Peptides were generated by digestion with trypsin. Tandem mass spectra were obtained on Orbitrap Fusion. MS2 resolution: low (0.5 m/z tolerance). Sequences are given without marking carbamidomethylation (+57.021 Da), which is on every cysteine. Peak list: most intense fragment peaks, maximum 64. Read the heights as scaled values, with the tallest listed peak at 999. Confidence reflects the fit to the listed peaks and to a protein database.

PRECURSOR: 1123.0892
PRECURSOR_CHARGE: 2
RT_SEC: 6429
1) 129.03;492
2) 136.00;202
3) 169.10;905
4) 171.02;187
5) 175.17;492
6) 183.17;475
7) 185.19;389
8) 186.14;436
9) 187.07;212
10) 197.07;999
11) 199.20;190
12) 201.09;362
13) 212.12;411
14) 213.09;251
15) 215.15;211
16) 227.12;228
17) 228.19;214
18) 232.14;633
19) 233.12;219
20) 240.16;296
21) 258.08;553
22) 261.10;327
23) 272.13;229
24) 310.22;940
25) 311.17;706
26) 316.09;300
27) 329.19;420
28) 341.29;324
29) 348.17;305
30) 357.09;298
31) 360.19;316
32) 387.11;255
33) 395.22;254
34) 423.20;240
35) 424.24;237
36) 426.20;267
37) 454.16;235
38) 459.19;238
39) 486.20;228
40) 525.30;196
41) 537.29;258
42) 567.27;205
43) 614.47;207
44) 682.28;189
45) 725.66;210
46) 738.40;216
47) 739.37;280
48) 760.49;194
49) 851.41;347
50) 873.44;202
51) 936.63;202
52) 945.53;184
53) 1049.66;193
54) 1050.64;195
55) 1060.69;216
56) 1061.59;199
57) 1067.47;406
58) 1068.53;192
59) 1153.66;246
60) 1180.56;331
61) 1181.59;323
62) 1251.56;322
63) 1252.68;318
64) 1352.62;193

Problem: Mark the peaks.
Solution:
- 175.17: y1 +R
- 232.14: y2 +G
- 738.40: y6
- 851.41: y7 +L
- 1067.47: y9 +TD
- 1180.56: y10 +L
- 1251.56: y11 +A
- 1352.62: y12 +T
- 201.09: b2 +EA
- 258.08: b3 +G
- 357.09: b4 +V
- 454.16: b5 +P
- 215.15: y2-NH3
- 459.19: y4-NH3
- 240.16: b3-H2O
- 426.20: a5
- 525.30: a6
- 329.19: a4 or y3-H2O
- 136.00: immonium Y
- 1068.53: y9 13C
- 1252.68: y11 13C

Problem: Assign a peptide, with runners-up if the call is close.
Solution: EAGVPVLLNTALTDLYVEDGR (0.99)

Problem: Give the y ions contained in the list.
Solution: y1, y2, y6, y7, y9, y10, y11 and y12.

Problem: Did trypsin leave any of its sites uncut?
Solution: Missed cleavages: none.

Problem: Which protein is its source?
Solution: 3-oxosteroid 1-dehydrogenase (ksdD, A0R4S9), residues 221 to 241.